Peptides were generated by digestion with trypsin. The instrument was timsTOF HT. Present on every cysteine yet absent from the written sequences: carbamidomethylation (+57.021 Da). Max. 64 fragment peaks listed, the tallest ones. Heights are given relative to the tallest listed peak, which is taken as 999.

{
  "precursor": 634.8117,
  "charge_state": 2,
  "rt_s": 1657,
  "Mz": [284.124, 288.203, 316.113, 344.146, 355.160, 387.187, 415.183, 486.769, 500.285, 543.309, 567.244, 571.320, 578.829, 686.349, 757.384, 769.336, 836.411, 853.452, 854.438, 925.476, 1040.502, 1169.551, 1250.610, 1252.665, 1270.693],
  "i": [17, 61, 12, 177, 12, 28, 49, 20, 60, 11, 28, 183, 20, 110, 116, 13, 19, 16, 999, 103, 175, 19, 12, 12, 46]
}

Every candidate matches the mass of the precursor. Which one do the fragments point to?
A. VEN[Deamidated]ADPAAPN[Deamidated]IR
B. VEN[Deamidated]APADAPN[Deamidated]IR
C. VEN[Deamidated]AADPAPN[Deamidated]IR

Candidate B.

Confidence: 99%
Labelled peaks: 288.20: y2 | 500.29: y4 | 571.32: y5 | 686.35: y6 | 757.38: y7 | 854.44: y8 | 925.48: y9 | 1040.50: y10 | 1169.55: y11 | 344.15: b3 | 415.18: b4 | 769.34: b8 | 387.19: a4 | 284.12: int(N[Deamidated]AP) | 316.11: int(EN[Deamidated]A) | 355.16: int(N[Deamidated]APA) | 567.24: int(PADAPN[Deamidated])